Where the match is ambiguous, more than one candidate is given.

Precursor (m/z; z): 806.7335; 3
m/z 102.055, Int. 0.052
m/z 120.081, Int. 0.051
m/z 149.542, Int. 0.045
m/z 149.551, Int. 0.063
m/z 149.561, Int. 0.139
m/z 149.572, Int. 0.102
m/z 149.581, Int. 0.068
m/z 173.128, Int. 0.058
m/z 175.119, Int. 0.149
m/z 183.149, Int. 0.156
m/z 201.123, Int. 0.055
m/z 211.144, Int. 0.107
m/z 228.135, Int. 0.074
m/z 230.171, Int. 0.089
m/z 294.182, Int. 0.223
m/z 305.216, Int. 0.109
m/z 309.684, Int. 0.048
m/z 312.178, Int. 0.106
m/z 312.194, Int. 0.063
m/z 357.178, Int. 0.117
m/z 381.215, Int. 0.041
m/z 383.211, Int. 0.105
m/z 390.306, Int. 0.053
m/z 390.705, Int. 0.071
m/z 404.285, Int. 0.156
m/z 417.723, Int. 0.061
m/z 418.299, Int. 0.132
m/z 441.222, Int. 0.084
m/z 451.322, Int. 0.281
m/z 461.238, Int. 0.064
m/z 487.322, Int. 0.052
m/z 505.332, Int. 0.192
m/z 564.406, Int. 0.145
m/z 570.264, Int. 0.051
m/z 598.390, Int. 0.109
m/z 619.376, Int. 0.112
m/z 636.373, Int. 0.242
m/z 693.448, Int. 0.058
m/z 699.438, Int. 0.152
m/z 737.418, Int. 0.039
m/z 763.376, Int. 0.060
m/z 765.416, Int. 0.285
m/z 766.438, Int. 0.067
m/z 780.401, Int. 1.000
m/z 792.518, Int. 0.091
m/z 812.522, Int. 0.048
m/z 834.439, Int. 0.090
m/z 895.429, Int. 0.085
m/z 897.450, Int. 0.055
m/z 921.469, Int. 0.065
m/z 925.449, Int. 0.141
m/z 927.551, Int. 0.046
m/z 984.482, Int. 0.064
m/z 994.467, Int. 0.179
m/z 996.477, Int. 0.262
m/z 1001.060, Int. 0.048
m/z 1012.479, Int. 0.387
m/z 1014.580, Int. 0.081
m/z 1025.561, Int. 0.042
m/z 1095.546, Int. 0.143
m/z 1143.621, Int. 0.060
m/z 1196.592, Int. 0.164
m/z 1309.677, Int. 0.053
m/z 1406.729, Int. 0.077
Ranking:
1. [TMTpro]-VTMEC[Carbamidomethyl]SPLTVTDPIEEHR - very strong, 99%
Elemental formula: C96[13C]7H169N25[15N]2O35S2
Share of listed intensity explained: 64%
Cleavages seen: 16 of 17
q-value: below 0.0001
Neutral mass: 2417.179 Da
Peaks accounted for: y1 (175.119), y2 (312.178), y3 (441.222), y4 (570.264), y6 (780.401), y6^2 (390.705), y7 (895.429), y8 (996.477), y9 (1095.546), y10 (1196.592), y11 (1309.677), y12 (1406.729), b1 (404.285), b2 (505.332), b3 (636.373), b4 (765.416), b5 (925.449), b6 (1012.479), y6-NH3 (763.376), b2-H2O (487.322), b6-H2O (994.467), a4 (737.418), a5 (897.450), a6 (984.482), int(TV-CO) (173.128), int(PL-CO) (183.149), int(TV) (201.123), int(PL) (211.144), int(PLT-H2O) (294.182), int(PLT) (312.194), E immonium (102.055), whole tag (305.216)

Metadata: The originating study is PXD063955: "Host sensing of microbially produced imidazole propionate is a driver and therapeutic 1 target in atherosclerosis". In terms of species, the sample is from Mus musculus. Cleavage enzyme: trypsin. Acquisition: HCD on Orbitrap Fusion.